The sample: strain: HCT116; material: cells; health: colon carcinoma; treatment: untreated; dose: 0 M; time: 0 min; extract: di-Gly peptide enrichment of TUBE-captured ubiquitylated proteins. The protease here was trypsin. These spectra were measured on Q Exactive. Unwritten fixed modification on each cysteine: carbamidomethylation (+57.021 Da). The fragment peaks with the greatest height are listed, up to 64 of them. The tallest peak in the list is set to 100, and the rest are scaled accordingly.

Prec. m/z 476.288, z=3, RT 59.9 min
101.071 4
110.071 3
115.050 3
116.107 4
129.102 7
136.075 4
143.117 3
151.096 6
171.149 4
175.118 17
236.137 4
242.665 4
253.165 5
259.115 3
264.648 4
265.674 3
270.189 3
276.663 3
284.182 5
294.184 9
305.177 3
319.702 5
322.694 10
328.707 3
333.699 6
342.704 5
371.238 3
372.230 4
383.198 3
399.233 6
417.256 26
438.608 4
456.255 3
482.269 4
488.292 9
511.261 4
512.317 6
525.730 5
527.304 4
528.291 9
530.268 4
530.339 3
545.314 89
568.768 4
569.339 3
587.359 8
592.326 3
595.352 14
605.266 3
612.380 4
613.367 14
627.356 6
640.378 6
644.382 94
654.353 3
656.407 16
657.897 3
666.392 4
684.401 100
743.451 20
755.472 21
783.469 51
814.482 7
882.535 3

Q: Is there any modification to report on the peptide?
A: Yes, it is modified: a diglycine remnant of ubiquitin on K10.

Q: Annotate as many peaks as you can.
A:
y1 +R: 175.118
y2 +K(gg): 417.256
y3 +Q: 545.314
y4 +V: 644.382
y4²⁺: 322.694
y5 +V: 743.451
y5²⁺: 372.230
y6 +A: 814.482
b2 +IR: 270.189
b3 +E: 399.233
b4 +L: 512.317
b5 +T: 613.367
b6 +A: 684.401
b6²⁺: 342.704
b7 +V: 783.469
b8 +V: 882.535
y3-H2O: 527.304
y3-NH3: 528.291
y3-NH3²⁺: 264.648
y4-NH3: 627.356
b2-NH3: 253.165
b5-H2O: 595.352
b6-H2O: 666.392
b6-H2O²⁺: 333.699
a3: 371.238
a6: 656.407
a7: 755.472
int. VVQK(gg): 569.339
imm Q: 101.071

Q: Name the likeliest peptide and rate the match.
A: IRELTAVVQK(gg)R (confidence 0.99)

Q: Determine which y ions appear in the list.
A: y1, y2, y3, y4, y5 and y6.

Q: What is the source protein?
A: Small ribosomal subunit protein uS3 (RPS3, P23396), residues 66 to 76.

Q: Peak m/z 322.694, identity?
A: Peak at m/z 322.694, assigned y4²⁺: the last 4 residues (VQKR), charge 2+.